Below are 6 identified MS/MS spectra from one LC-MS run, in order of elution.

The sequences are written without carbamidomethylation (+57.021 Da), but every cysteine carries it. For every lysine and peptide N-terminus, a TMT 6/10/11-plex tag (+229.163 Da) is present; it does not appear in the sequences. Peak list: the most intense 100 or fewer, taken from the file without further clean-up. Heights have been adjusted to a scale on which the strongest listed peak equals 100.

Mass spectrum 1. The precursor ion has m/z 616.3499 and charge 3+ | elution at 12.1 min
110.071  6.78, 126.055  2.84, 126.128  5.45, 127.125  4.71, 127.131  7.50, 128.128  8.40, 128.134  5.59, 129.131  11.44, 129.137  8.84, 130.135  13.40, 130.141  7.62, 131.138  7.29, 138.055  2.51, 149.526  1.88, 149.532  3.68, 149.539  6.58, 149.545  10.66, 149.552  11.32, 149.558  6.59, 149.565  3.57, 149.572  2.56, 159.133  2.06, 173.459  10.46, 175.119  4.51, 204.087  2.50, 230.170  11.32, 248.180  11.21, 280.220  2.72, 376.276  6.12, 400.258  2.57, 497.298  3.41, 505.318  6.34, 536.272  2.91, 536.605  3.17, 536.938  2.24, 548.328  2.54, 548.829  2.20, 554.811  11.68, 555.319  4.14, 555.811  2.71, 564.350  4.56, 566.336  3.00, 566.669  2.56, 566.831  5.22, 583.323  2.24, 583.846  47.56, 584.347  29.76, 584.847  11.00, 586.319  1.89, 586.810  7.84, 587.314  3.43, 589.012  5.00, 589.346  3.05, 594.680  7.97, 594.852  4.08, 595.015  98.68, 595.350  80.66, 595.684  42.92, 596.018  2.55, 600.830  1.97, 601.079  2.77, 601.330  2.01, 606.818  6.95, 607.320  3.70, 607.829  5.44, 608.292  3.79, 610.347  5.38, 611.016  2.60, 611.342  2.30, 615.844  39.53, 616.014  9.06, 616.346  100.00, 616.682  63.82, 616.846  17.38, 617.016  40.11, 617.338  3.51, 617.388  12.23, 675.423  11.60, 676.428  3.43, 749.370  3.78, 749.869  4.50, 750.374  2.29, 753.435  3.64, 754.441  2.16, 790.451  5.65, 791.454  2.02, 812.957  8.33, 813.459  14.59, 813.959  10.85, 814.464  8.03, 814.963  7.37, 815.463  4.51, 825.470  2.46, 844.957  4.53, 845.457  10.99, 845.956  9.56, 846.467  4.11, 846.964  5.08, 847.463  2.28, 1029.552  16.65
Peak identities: 376.276 = y1, 505.318 = y2, 675.423 = y4, 790.451 = y5, 586.810 = b6++, 595.015 = precursor-CH4SO+++, 610.347 = precursor-H2O+++, 616.346 = precursor+++, 110.071 = immonium H, 230.170 = whole tag, 126.128 = tag reporter, 127.125 = tag reporter, 127.131 = tag reporter, 128.128 = tag reporter, 128.134 = tag reporter, 129.131 = tag reporter, 129.137 = tag reporter, 130.135 = tag reporter, 130.141 = tag reporter, 131.138 = tag reporter, 587.314 = b6++ M+1, 595.350 = precursor-CH4SO+++ M+1, 595.684 = precursor-CH4SO+++ M+2, 596.018 = precursor-CH4SO+++ M+3, 616.682 = precursor+++ M+1, 617.016 = precursor+++ M+2, 676.428 = y4 M+1, 791.454 = y5 M+1
Rank 1: KM[Oxidation]EGHDGIEK
Conf.: highly likely
Modifications: oxidation on M2
Molecular formula: C71[13C]12H138N17[15N]3O24S
Taxon: Homo sapiens

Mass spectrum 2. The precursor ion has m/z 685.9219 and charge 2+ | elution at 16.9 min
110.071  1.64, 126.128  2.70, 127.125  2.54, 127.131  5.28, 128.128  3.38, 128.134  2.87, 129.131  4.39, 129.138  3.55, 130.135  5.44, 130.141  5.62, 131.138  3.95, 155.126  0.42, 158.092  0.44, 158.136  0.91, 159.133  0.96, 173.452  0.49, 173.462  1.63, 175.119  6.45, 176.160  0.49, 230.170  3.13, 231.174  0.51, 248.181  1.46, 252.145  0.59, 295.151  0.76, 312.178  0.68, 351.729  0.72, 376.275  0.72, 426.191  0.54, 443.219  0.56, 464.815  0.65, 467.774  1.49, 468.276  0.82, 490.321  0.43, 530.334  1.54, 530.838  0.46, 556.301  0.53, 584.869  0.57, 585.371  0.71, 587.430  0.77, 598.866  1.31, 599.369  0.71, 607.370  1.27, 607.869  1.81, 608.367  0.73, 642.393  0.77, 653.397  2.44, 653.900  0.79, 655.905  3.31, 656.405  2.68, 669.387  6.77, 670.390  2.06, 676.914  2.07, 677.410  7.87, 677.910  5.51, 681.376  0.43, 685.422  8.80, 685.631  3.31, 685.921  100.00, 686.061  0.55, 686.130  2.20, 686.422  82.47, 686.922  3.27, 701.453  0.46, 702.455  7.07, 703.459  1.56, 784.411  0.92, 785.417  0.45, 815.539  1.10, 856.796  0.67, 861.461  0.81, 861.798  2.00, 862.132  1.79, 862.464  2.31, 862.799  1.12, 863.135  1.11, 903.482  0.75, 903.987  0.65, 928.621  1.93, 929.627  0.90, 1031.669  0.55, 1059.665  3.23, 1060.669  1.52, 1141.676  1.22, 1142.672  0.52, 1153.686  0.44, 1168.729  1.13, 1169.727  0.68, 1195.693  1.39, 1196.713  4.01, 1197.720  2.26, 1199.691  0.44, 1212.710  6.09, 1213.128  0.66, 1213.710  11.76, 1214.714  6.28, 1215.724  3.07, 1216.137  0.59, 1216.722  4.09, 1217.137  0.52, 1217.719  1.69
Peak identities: 175.119 = y1, 312.178 = y2, 443.219 = y3, 556.301 = y4, 669.387 = y5, 784.411 = y6, 587.430 = b1, 702.455 = b2, 815.539 = b3, 928.621 = b4, 464.815 = b4++, 1059.665 = b5, 530.334 = b5++, 1196.713 = b6, 598.866 = b6++, 158.092 = y1-NH3, 295.151 = y2-NH3, 426.191 = y3-NH3, 1031.669 = a5, 1168.729 = a6, 676.914 = precursor-H2O++, 677.410 = precursor-NH3++, 685.921 = precursor++, 110.071 = immonium H, 230.170 = whole tag, 126.128 = tag reporter, 127.125 = tag reporter, 127.131 = tag reporter, 128.128 = tag reporter, 128.134 = tag reporter, 129.131 = tag reporter, 129.138 = tag reporter, 130.135 = tag reporter, 130.141 = tag reporter, 131.138 = tag reporter, 231.174 = whole tag M+1, 530.838 = b5++ M+1, 599.369 = b6++ M+1, 670.390 = y5 M+1, 677.910 = precursor-NH3++ M+1, 686.422 = precursor++ M+1, 686.922 = precursor++ M+2, 703.459 = b2 M+1, 785.417 = y6 M+1, 929.627 = b4 M+1, 1060.669 = b5 M+1, 1169.727 = a6 M+1, 1197.720 = b6 M+1
Rank 1: KDILMHR
Conf.: almost certain
Modifications: only the fixed ones
Molecular formula: C55[13C]8H109N15[15N]2O14S
Taxon: Homo sapiens

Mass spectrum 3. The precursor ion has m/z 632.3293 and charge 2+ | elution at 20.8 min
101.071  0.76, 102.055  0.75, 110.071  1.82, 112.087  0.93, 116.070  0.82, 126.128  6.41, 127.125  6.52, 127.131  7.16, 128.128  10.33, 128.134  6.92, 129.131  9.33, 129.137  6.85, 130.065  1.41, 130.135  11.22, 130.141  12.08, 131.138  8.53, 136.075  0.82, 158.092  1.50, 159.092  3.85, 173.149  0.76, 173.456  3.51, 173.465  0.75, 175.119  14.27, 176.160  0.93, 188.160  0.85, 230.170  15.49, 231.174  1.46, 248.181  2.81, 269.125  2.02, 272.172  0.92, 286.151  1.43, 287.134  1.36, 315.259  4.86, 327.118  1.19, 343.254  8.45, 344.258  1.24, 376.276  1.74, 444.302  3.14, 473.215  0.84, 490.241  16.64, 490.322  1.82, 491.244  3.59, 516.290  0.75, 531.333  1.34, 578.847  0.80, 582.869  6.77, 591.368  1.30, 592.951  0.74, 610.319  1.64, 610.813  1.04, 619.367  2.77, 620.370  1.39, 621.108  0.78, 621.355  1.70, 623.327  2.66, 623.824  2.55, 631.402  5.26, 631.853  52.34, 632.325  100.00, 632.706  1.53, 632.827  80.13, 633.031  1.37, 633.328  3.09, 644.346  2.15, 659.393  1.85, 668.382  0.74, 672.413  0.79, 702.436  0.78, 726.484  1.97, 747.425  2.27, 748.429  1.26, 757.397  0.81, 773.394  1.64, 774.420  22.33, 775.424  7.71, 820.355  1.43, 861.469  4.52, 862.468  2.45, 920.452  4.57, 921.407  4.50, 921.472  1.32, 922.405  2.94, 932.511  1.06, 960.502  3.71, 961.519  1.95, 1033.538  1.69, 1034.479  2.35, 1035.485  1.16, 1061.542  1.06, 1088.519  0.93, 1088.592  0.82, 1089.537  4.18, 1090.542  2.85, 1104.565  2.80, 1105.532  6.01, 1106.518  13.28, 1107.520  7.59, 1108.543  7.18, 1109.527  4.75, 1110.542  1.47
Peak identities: 175.119 = y1, 490.241 = y3, 820.355 = y6, 921.407 = y7, 343.254 = b1, 444.302 = b2, 531.333 = b3, 659.393 = b4, 774.420 = b5, 960.502 = b6, 1089.537 = b7, 158.092 = y1-NH3, 286.151 = y2-H2O, 287.134 = y2-NH3, 473.215 = y3-NH3, 757.397 = b5-NH3, 315.259 = a1, 631.402 = a4, 1061.542 = a7, 623.327 = precursor-H2O++, 101.071 = immonium Q, 102.055 = immonium E, 112.087 = immonium R-NH3, 159.092 = immonium W, 230.170 = whole tag, 126.128 = tag reporter, 127.125 = tag reporter, 127.131 = tag reporter, 128.128 = tag reporter, 128.134 = tag reporter, 129.131 = tag reporter, 129.137 = tag reporter, 130.135 = tag reporter, 130.141 = tag reporter, 131.138 = tag reporter, 231.174 = whole tag M+1, 344.258 = b1 M+1, 491.244 = y3 M+1, 623.824 = precursor-H2O++ M+1, 775.424 = b5 M+1, 922.405 = y7 M+1, 1090.542 = b7 M+1
Rank 1: LTSQDWER
Conf.: almost certain
Modifications: only the fixed ones
Molecular formula: C52[13C]4H87N14[15N]O18
Taxon: Homo sapiens
Probably co-isolated: LFEQNVQR (2+), giving 490.322 = b2, 516.290 = y4, 619.367 = b3, 644.346 = y5, 747.425 = b4, 773.394 = y6, 861.469 = b5, 920.452 = y7, 1088.592 = b7

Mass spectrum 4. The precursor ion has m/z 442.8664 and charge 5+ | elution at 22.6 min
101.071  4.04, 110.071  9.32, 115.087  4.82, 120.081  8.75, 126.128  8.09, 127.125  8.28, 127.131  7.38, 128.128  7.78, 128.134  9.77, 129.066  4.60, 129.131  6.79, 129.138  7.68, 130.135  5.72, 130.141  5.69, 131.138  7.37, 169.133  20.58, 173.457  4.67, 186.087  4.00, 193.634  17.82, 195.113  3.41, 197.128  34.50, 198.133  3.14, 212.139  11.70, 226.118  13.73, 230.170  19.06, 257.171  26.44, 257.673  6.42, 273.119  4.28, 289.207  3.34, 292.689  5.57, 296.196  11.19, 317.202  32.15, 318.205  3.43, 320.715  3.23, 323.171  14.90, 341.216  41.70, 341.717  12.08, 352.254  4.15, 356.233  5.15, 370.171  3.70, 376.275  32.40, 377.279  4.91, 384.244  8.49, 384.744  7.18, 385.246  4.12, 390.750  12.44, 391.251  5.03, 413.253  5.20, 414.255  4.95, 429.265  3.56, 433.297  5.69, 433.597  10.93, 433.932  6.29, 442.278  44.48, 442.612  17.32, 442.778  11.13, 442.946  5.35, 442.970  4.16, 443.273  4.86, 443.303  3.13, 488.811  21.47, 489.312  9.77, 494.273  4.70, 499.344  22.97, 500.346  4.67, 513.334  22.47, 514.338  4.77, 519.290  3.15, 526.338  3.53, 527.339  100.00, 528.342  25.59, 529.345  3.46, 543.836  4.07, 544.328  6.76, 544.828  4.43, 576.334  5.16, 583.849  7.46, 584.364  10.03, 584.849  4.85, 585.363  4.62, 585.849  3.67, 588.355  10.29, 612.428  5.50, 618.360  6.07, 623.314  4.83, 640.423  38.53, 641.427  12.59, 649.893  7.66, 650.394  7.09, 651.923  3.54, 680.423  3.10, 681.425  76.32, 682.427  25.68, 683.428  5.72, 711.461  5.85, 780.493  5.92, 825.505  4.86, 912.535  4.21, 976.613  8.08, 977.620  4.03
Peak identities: 376.275 = y1, 513.334 = y2, 257.171 = y2++, 292.689 = y3++, 681.425 = y4, 341.216 = y4++, 780.493 = y5, 390.750 = y5++, 976.613 = y7, 488.811 = y7++, 649.893 = y10++, 433.597 = y10+++, 317.202 = b1, 527.339 = b3, 640.423 = b4, 711.461 = b5, 825.505 = b7, 912.535 = b8, 544.328 = y8-NH3++, 289.207 = a1, 499.344 = a3, 612.428 = a4, 129.066 = int(AG), 169.133 = int(PV-CO), 186.087 = int(AGG), 195.113 = int(PP), 197.128 = int(PV), 226.118 = int(PQ), 273.119 = int(AGGS), 296.196 = int(PVV), 323.171 = int(PPQ), 519.290 = int(PPQPV), 618.360 = int(PPQPVV), 101.071 = immonium Q, 110.071 = immonium H, 230.170 = whole tag, 126.128 = tag reporter, 127.125 = tag reporter, 127.131 = tag reporter, 128.128 = tag reporter, 128.134 = tag reporter, 129.131 = tag reporter, 129.138 = tag reporter, 130.135 = tag reporter, 130.141 = tag reporter, 131.138 = tag reporter, 198.133 = int(PV) M+1, 257.673 = y2++ M+1, 318.205 = b1 M+1, 341.717 = y4++ M+1, 377.279 = y1 M+1, 391.251 = y5++ M+1, 433.932 = y10+++ M+1, 489.312 = y7++ M+1, 500.346 = a3 M+1, 514.338 = y2 M+1, 528.342 = b3 M+1, 529.345 = b3 M+2, 544.828 = y8-NH3++ M+1, 641.427 = b4 M+1, 650.394 = y10++ M+1, 682.427 = y4 M+1, 683.428 = y4 M+2, 977.620 = y7 M+1
Rank 1: SPLLAGGSPPQPVVPAHK
Conf.: almost certain
Modifications: only the fixed ones
Molecular formula: C96[13C]8H170N24[15N]2O26
Taxon: Homo sapiens

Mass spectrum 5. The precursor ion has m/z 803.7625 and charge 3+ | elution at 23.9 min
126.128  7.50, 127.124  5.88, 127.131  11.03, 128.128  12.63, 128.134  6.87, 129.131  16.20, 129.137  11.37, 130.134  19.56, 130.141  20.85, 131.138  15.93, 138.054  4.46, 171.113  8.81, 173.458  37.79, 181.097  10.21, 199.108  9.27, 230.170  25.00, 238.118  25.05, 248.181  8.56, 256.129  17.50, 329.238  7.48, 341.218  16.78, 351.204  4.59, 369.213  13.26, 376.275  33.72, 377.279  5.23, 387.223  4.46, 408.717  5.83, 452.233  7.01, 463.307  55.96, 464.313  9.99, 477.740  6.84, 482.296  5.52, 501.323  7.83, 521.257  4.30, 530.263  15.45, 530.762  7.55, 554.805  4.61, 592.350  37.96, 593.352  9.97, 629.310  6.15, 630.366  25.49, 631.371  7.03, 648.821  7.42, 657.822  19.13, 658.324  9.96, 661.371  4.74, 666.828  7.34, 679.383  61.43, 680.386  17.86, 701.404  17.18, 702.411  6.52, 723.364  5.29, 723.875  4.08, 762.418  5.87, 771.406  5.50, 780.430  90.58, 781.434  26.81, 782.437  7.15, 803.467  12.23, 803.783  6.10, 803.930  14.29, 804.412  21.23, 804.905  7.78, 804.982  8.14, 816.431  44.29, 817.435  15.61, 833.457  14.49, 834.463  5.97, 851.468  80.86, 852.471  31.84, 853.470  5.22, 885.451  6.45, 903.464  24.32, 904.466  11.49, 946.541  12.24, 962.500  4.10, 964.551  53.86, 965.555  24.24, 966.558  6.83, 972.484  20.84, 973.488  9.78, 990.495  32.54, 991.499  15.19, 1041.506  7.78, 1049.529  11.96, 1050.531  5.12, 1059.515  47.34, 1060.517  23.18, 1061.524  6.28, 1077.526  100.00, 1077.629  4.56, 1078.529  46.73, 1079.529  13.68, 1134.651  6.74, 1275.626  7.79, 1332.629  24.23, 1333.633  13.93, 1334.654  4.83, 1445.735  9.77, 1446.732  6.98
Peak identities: 376.275 = y1, 463.307 = y2, 592.350 = y3, 679.383 = y4, 780.430 = y5, 851.468 = y6, 964.551 = y7, 1077.629 = y8, 1134.651 = y9, 329.238 = b1, 501.323 = b3, 630.366 = b4, 701.404 = b5, 816.431 = b6, 903.464 = b7, 990.495 = b8, 1077.526 = b9, 1275.626 = b11, 1445.735 = b13, 661.371 = y4-H2O, 762.418 = y5-H2O, 833.457 = y6-H2O, 946.541 = y7-H2O, 885.451 = b7-H2O, 972.484 = b8-H2O, 1059.515 = b9-H2O, 962.500 = a8, 1049.529 = a9, 171.113 = int(GI), 181.097 = int(PT-H2O), 199.108 = int(PT), 238.118 = int(PTG-H2O), 256.129 = int(PTG), 369.213 = int(PTGI), 482.296 = int(PTGIL), 230.170 = whole tag, 126.128 = tag reporter, 127.124 = tag reporter, 127.131 = tag reporter, 128.128 = tag reporter, 128.134 = tag reporter, 129.131 = tag reporter, 129.137 = tag reporter, 130.134 = tag reporter, 130.141 = tag reporter, 131.138 = tag reporter, 377.279 = y1 M+1, 464.313 = y2 M+1, 593.352 = y3 M+1, 631.371 = b4 M+1, 680.386 = y4 M+1, 702.411 = b5 M+1, 781.434 = y5 M+1, 782.437 = y5 M+2, 817.435 = b6 M+1, 834.463 = y6-H2O M+1, 852.471 = y6 M+1, 853.470 = y6 M+2, 904.466 = b7 M+1, 965.555 = y7 M+1, 966.558 = y7 M+2, 973.488 = b8-H2O M+1, 991.499 = b8 M+1, 1050.531 = a9 M+1, 1060.517 = b9-H2O M+1, 1061.524 = b9-H2O M+2, 1078.529 = b9 M+1, 1079.529 = b9 M+2, 1446.732 = b13 M+1
Rank 1: VTAEADSSSPTGILATSESK
Conf.: almost certain
Modifications: only the fixed ones
Molecular formula: C96[13C]8H175N23[15N]2O39
Taxon: Homo sapiens

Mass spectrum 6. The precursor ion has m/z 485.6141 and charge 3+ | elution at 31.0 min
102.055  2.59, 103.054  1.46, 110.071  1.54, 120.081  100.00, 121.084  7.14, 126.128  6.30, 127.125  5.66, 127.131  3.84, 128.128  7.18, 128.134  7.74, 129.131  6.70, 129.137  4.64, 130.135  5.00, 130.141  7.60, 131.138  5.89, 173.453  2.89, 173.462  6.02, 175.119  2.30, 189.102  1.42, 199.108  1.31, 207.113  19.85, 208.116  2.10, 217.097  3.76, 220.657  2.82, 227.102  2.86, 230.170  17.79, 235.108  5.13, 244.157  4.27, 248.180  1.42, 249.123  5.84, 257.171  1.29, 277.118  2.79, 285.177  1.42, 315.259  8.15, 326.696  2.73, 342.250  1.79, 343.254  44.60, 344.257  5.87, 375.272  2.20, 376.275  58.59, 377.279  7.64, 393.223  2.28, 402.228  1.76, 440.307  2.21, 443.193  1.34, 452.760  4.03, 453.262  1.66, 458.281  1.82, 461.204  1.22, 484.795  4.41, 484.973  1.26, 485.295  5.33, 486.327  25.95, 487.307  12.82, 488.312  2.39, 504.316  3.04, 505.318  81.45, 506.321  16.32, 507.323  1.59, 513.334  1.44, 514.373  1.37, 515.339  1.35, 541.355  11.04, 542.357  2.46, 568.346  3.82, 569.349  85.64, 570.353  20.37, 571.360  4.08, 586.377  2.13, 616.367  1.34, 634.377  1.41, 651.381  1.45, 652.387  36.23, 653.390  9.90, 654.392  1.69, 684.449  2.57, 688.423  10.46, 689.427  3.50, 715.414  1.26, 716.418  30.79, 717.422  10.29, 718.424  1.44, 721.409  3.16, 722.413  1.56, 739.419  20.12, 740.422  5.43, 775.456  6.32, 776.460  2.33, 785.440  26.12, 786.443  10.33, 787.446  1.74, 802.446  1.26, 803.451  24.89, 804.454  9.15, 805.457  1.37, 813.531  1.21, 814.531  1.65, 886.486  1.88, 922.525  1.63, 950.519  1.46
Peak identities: 376.275 = y1, 505.318 = y2, 652.387 = y3, 326.696 = y3++, 739.419 = y4, 886.486 = y5, 343.254 = b1, 440.307 = b2, 569.349 = b3, 716.418 = b4, 803.451 = b5, 950.519 = b6, 487.307 = y2-H2O, 244.157 = y2-H2O++, 634.377 = y3-H2O, 721.409 = y4-H2O, 785.440 = b5-H2O, 315.259 = a1, 541.355 = a3, 688.423 = a4, 775.456 = a5, 922.525 = a6, 199.108 = int(PE-CO), 207.113 = int(FS-CO), 217.097 = int(FS-H2O), 227.102 = int(PE), 235.108 = int(FS), 249.123 = int(EF-CO), 277.118 = int(EF), 461.204 = int(PEFS), 102.055 = immonium E, 120.081 = immonium F, 230.170 = whole tag, 126.128 = tag reporter, 127.125 = tag reporter, 127.131 = tag reporter, 128.128 = tag reporter, 128.134 = tag reporter, 129.131 = tag reporter, 129.137 = tag reporter, 130.135 = tag reporter, 130.141 = tag reporter, 131.138 = tag reporter, 121.084 = immonium F M+1, 208.116 = int(FS-CO) M+1, 344.257 = b1 M+1, 377.279 = y1 M+1, 488.312 = y2-H2O M+1, 506.321 = y2 M+1, 507.323 = y2 M+2, 542.357 = a3 M+1, 570.353 = b3 M+1, 571.360 = b3 M+2, 653.390 = y3 M+1, 654.392 = y3 M+2, 689.427 = a4 M+1, 717.422 = b4 M+1, 718.424 = b4 M+2, 722.413 = y4-H2O M+1, 740.422 = y4 M+1, 776.460 = a5 M+1, 786.443 = b5-H2O M+1, 787.446 = b5-H2O M+2, 804.454 = b5 M+1, 805.457 = b5 M+2
Rank 1: LPEFSFEK
Conf.: almost certain
Modifications: only the fixed ones
Molecular formula: C64[13C]8H109N11[15N]2O18
Taxon: Homo sapiens

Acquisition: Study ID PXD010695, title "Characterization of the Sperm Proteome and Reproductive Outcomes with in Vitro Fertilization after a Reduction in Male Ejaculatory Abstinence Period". Sampled organism(s): Homo sapiens. Sample details: material: sperm from semen; clinical group: normal. Proteolysis was carried out with trypsin. Mass spectrometer Orbitrap Fusion, fragmentation HCD.